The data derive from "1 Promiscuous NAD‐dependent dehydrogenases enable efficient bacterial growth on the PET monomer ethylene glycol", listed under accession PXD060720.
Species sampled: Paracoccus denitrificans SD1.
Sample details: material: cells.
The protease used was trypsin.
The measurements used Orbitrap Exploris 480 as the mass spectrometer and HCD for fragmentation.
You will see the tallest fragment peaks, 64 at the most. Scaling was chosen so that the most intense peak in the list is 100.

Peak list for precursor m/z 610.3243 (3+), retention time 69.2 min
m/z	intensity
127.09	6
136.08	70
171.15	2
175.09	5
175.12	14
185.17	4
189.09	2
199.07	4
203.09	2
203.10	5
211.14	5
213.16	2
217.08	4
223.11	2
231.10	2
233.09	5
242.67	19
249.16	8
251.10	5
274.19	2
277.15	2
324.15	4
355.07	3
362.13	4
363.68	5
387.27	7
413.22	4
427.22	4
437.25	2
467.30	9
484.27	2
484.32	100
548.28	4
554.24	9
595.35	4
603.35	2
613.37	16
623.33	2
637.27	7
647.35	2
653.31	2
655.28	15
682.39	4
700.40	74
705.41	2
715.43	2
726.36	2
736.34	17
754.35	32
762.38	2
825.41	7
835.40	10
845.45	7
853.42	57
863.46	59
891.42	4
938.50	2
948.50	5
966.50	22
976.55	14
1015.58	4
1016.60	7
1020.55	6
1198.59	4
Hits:
* TEWHTVVIYSEPLVR, 99%
Monoisotopic mass: 1827.9519 Da
Intensity explained: 89%
From protein: Single-stranded DNA-binding protein (Pden_3806, A1B8M8)
Species: Paracoccus denitrificans
Measured neutral mass: 1827.951 Da
What each peak is:
127.09	6	unassigned
136.08	70	imm. Y
171.15	2	unassigned
175.09	5	unassigned
175.12	14	y1
185.17	4	internal VI-CO
189.09	2	internal SE-CO
199.07	4	internal SE-H2O
203.09	2	unassigned
203.10	5	a2
211.14	5	internal PL
213.16	2	internal VI
217.08	4	internal SE
223.11	2	internal YS-CO
231.10	2	b2
233.09	5	internal YS-H2O
242.67	19	y4²⁺
249.16	8	internal IY-CO
251.10	5	internal YS
274.19	2	y2
277.15	2	internal IY
324.15	4	internal WH
355.07	3	unassigned
362.13	4	unassigned
363.68	5	unassigned
387.27	7	y3
413.22	4	unassigned
427.22	4	b7²⁺
437.25	2	internal HTVV
467.30	9	y4-NH3
484.27	2	unassigned
484.32	100	y4
548.28	4	unassigned
554.24	9	b4
595.35	4	y5-H2O
603.35	2	unassigned
613.37	16	y5
623.33	2	unassigned
637.27	7	b5-H2O
647.35	2	unassigned
653.31	2	unassigned
655.28	15	b5
682.39	4	y6-H2O
700.40	74	y6
705.41	2	unassigned
715.43	2	unassigned
726.36	2	a6
736.34	17	b6-H2O
754.35	32	b6
762.38	2	unassigned
825.41	7	unassigned
835.40	10	b7-H2O
845.45	7	y7-H2O
853.42	57	b7
863.46	59	y7
891.42	4	unassigned
938.50	2	unassigned
948.50	5	b8-H2O
966.50	22	b8
976.55	14	y8
1015.58	4	unassigned
1016.60	7	unassigned
1020.55	6	unassigned
1198.59	4	b10-H2O